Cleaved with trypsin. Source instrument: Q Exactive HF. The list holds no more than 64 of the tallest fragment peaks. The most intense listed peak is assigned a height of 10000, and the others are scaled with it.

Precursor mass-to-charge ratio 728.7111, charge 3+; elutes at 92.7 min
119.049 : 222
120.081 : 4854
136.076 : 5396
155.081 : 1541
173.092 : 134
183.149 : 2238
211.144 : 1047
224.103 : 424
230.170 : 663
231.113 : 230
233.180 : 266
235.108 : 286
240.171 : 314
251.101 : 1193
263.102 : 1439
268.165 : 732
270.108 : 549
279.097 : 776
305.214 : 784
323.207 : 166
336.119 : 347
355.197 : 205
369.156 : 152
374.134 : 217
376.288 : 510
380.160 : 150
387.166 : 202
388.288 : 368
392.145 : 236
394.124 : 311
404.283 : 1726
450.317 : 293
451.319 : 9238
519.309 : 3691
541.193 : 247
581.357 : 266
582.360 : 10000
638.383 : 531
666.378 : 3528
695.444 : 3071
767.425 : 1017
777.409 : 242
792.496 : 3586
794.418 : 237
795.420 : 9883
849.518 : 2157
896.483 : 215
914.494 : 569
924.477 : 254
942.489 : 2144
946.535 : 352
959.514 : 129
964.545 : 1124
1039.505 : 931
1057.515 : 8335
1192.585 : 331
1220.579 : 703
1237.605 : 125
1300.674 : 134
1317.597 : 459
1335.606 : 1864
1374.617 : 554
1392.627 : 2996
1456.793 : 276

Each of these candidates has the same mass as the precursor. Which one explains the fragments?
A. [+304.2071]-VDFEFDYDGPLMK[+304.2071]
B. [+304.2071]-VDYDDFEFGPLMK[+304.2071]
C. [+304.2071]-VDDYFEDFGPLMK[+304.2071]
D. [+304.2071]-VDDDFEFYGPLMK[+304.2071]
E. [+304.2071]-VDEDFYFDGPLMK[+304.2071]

A
Matched b and y ion counts: 15 for A, 9 for B, 9 for C, 9 for D and 11 for E.

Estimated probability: 99%
Explained peaks: 451.32 y(1); 582.36 y(2); 695.44 y(3); 792.50 y(4); 849.52 y(5); 964.55 y(6); 404.28 b(1); 519.31 b(2); 666.38 b(3); 795.42 b(4); 942.49 b(5); 1057.52 b(6); 1220.58 b(7); 1335.61 b(8); 1392.63 b(9); 946.54 y(6)-H2O; 777.41 b(4)-H2O; 924.48 b(5)-H2O; 1039.51 b(6)-H2O; 1317.60 b(8)-H2O; 1374.62 b(9)-H2O; 376.29 a(1); 638.38 a(3); 767.43 a(4); 914.49 a(5); 1192.59 a(7); 155.08 int(GP); 183.15 int(PL-CO); 211.14 int(PL); 235.11 int(DF-CO); 251.10 int(DY-CO); 263.10 int(DF); 268.17 int(GPL); 270.11 int(DGP); 279.10 int(DY); 336.12 int(YDG); 374.13 int(DFE-H2O); 392.15 int(DFE); 394.12 int(DYD); 541.19 int(FDYD); 120.08 immonium F; 136.08 immonium Y; 305.21 intact tag